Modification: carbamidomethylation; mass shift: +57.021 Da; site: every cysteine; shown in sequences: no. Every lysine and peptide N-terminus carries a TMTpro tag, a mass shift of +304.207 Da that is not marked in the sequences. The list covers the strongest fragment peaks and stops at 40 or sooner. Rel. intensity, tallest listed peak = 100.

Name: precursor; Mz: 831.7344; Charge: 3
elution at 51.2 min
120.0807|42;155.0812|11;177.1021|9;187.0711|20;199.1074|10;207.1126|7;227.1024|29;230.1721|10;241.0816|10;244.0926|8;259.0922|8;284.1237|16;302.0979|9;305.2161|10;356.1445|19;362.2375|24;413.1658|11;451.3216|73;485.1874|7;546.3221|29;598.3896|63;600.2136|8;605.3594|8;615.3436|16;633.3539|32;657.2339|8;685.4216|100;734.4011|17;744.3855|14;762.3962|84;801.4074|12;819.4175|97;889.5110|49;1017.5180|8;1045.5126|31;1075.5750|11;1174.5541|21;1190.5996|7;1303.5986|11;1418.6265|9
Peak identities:
685.4216	y3
819.4175	b6
762.3962	b5
451.3216	y1
598.3896	y2
889.5110	y5
120.0807	immonium F
633.3539	b4
1045.5126	b8
227.1024	int PE
546.3221	b3
362.2375	b1
1174.5541	b9
187.0711	int EG
356.1445	int PEE
734.4011	a5
615.3436	b4-H2O
284.1237	int EGP
744.3855	b5-H2O
801.4074	b6-H2O
413.1658	int EGPE
155.0812	int GP
1075.5750	y7
1303.5986	b10
305.2161	intact tag
199.1074	int PE-CO
241.0816	int EE-H2O
302.0979	int EDG
1418.6265	b11
1017.5180	a8
600.2136	int PEEED
244.0926	int GEG
605.3594	a4
259.0922	int EE
657.2339	int PEEEDG
1190.5996	y8
485.1874	int PEEE
Ranking: {"GPSSEGPEEEDGEGFSFK": 0.99}
Mods: only the fixed ones
Calculated monoisotopic mass: 2492.1840 Da
Error: -1.1 ppm
Matched intensity: 97%
Bonds covered: 13 of 17
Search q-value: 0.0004
Organism: Homo sapiens
Measured neutral mass: 2492.181 Da

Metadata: The sample is from Homo sapiens. Sample conditions: material: cells. The protein sample was treated with trypsin for digestion. The peptide ions were fragmented by HCD.